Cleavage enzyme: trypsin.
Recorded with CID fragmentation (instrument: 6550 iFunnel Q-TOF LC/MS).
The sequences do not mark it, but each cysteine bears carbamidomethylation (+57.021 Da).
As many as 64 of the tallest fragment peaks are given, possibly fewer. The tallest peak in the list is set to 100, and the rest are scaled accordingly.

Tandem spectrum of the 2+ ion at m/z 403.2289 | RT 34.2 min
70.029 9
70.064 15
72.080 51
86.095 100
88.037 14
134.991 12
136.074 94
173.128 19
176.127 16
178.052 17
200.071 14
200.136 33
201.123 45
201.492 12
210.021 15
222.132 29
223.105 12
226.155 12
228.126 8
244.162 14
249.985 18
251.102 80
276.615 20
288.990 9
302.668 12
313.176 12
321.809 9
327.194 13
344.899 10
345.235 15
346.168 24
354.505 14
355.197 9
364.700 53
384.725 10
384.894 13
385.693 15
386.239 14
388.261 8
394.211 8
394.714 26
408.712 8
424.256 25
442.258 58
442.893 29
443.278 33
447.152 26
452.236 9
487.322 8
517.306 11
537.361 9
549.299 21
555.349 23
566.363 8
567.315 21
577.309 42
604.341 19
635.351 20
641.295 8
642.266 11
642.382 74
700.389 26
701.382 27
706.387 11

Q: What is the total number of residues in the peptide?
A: Residues: 7.

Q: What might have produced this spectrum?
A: {"YSIPTPK": "probable"}

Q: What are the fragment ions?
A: {"70.064": "imm P", "86.095": "imm L/I", "136.074": "imm Y", "223.105": "a2", "226.155": "y2-H2O", "244.162": "y2", "251.102": "b2", "313.176": "y6-NH3(2+)", "394.714": "parent-NH3(2+)", "424.256": "y4-H2O", "555.349": "y5", "642.382": "y6"}

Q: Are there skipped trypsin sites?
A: No.

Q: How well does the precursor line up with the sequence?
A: We calculate m/z 403.2264, so the error is +6.3 ppm.